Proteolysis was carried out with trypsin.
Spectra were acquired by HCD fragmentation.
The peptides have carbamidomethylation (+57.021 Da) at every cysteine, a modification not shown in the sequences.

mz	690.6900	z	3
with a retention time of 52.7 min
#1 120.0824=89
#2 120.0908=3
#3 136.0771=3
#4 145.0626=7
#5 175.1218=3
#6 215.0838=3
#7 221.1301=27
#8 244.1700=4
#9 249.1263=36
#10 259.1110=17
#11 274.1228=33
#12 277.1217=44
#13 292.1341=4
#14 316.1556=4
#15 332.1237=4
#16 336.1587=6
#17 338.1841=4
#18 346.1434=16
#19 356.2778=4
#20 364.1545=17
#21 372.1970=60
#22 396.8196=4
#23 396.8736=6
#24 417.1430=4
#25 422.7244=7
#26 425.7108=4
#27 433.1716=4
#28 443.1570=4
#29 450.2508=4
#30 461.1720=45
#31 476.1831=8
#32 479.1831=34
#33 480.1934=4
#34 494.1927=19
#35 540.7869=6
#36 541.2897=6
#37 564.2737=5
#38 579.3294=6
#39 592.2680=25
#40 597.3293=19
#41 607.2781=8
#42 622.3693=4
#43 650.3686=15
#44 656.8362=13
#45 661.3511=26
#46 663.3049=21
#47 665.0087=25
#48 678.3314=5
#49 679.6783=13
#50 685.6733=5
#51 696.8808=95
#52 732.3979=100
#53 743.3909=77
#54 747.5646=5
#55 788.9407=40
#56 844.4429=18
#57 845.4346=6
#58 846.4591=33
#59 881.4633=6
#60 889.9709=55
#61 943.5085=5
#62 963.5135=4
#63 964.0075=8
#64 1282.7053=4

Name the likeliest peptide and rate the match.
- (+43.01)-TFSDLAAQLHVTPGSAQQR (confidence 99%)

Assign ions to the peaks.
732.3979 → y14^2
696.8808 → y13^2
120.0824 → imm(F)
743.3909 → y7
372.1970 → y7^2
889.9709 → y17^2
788.9407 → y15^2
274.1228 → b2-H2O
846.4591 → y16^2
661.3511 → y12^2
597.3293 → y11^2
494.1927 → b4
844.4429 → y8
964.0075 → y18^2 M+1
476.1831 → b4-H2O
607.2781 → b5
145.0626 → b1
422.7244 → y8^2
541.2897 → y10^2 M+1
881.4633 → y17-NH3^2
540.7869 → y10^2
943.5085 → y9
564.2737 → b10^2
963.5135 → y18^2
450.2508 → internal AQLH
338.1841 → internal HVT
292.1341 → b2
316.1556 → internal SDL
175.1218 → y1

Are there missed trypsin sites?
There are none.

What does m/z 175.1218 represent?
The peak at m/z 175.1218 is the ion y1, which here means the last residue (R), charge 1+.

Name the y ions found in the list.
y1, y7, y8, y9, y10, y11, y12, y13, y14, y15, y16, y17 and y18.